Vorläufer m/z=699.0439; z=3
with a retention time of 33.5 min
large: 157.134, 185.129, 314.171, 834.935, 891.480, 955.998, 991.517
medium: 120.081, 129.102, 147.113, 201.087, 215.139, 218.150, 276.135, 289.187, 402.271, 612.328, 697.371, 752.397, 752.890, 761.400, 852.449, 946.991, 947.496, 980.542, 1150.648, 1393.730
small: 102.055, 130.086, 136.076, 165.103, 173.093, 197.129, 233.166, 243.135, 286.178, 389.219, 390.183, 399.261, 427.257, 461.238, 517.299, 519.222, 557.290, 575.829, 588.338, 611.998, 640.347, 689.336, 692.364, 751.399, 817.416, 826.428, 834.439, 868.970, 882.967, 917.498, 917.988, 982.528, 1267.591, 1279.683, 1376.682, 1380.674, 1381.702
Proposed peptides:
* IAEIFQNEGIKTYADLAAK 99%
Error: +4.8 ppm | Bonds covered: 17 of 18 | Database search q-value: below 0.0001 | Source protein: Small ribosomal subunit protein uS2 (rpsB, F0RC28) | Position in protein: 271-289 | Observed mass: 2094.110 Da
Ion assignments: 834.94 [y15++], 185.13 [b2], 314.17 [b3], 157.13 [a2], 956.00 [y17++], 991.52 [y18++], 891.48 [y16++], 761.40 [y14++], 752.89 [y14-NH3++], 697.37 [y13++], 402.27 [y4], 1150.65 [y11], 218.15 [y2], 852.45 [y8], 980.54 [y9], 201.09 [internal AE], 947.50 [y17-H2O++ 13C], 120.08 [imm. F], 147.11 [y1], 129.10 [y1-H2O], 215.14 [internal EI-CO], 289.19 [y3], 752.40 [y14-H2O++], 276.14 [internal FQ], 946.99 [y17-H2O++], 1393.73 [y13], 751.40 [y7], 588.34 [y6], 1279.68 [y12], 243.14 [internal EI], 826.43 [y15-NH3++], 399.26 [a4], 882.97 [y16-NH3++], 427.26 [b4], 286.18 [a3], 102.06 [imm. E], 136.08 [imm. Y], 517.30 [y5], 130.09 [y1-NH3], 461.24 [internal AEIF], 640.35 [y12++], 834.44 [y8-H2O], 575.83 [y11++], 173.09 [internal AE-CO], 389.22 [internal IFQ], 519.22 [internal FQNE]

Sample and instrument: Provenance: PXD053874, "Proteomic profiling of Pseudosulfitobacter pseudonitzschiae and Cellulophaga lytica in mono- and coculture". Species listed for the study: Cellulophaga lytica and Pseudosulfitobacter pseudonitzschiae. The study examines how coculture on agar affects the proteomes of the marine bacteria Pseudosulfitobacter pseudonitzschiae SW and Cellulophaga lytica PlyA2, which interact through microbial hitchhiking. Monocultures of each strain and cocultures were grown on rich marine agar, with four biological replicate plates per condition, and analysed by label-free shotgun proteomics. The protease used was trypsin. MS instrument: Orbitrap Exploris 480 | fragmentation: HCD.